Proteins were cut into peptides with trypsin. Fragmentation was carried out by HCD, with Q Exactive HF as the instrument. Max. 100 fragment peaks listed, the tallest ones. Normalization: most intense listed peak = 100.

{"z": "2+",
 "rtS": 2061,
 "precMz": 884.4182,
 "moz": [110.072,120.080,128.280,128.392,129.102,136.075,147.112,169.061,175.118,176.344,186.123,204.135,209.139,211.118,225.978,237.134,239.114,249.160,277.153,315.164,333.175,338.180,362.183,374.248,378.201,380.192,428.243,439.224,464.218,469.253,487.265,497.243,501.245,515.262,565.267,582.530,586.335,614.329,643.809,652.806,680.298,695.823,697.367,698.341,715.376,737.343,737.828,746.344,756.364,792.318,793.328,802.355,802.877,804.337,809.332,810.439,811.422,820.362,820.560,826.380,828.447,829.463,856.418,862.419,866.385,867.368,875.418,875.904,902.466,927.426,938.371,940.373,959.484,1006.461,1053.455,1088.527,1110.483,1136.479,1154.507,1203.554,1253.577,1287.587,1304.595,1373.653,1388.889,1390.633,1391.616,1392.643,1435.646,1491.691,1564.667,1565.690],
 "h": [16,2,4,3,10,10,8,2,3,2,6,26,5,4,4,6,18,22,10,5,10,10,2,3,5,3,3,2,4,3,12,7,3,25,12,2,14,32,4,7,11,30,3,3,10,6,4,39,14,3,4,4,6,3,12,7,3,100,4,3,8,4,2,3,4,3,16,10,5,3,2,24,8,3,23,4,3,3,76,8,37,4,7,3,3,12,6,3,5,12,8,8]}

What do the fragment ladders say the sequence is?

The 2+ precursor at m/z 884.4182 corresponds to a neutral mass of 1766.822 Da.

y ladder as read from the C-terminus, with water plus a proton (19.018) as the base:
y1 147.112: +128.094 = K
y2 204.135: +57.023 = G
y3 333.175: +129.040 = E
y4 464.218: +131.043 = M
y5 565.267: +101.049 = T
y6 680.298: +115.031 = D
y7 809.332: +129.034 = E
y8 940.373: +131.041 = M
y9 1053.455: +113.082 = L/I
y10 1154.507: +101.052 = T
y11 1253.577: +99.070 = V
y12 1390.633: +137.056 = H
y13 1491.691: +101.058 = T
Gap between the last y ion and the whole peptide (MH+): 276.14 = a gap consistent with L/I + Y

Starting from a proton (1.007), the b series reads from the N-terminus:
b2 277.153: +276.146 = a gap consistent with L/I + Y
b3 378.201: +101.048 = T
b4 515.262: +137.061 = H
b5 614.329: +99.067 = V
b6 715.376: +101.047 = T
b7 828.447: +113.071 = L/I
b8 959.484: +131.037 = M
b9 1088.527: +129.043 = E
b10 1203.554: +115.027 = D
b11 1304.595: +101.041 = T
b12 1435.646: +131.051 = M
Going from the last b ion to the whole peptide (MH+ minus water): 314.17 = a gap consistent with K + W

Combined: {276.146}THVTLMEDTMEGK. These steps give only the mass of each gap. L = Leu or Ile.

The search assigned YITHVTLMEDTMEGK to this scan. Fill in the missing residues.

The gap of 276.146 is YI, calculated 276.147.
Total: 1766.822 Da calculated, 1766.822 Da from the precursor.

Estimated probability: 99%
Fragment ions:
110.07,immonium H
129.10,y1-H2O
136.08,immonium Y
147.11,y1
186.12,y2-H2O
204.14,y2
209.14,int HV-CO
211.12,int TH-CO
237.13,int HV
239.11,int TH
249.16,a2
277.15,b2
315.16,y3-H2O
333.18,y3
338.18,int THV
378.20,b3
464.22,y4
487.27,a4
497.24,b4-H2O
515.26,b4
565.27,y5
586.34,a5
614.33,b5
643.81,b11-H2O++
652.81,b11++
680.30,y6
695.82,y12++
697.37,b6-H2O
715.38,b6
737.34,y13-H2O++
737.83,y13-NH3++
746.34,y13++
792.32,y7-NH3
802.36,b14-H2O++
802.88,y14++
809.33,y7
810.44,b7-H2O
828.45,b7
875.42,precursor-H2O++
875.90,precursor-NH3++
940.37,y8
959.48,b8
1053.46,y9
1088.53,b9
1136.48,y10-H2O
1154.51,y10
1203.55,b10
1253.58,y11
1304.60,b11
1390.63,y12
1435.65,b12
1491.69,y13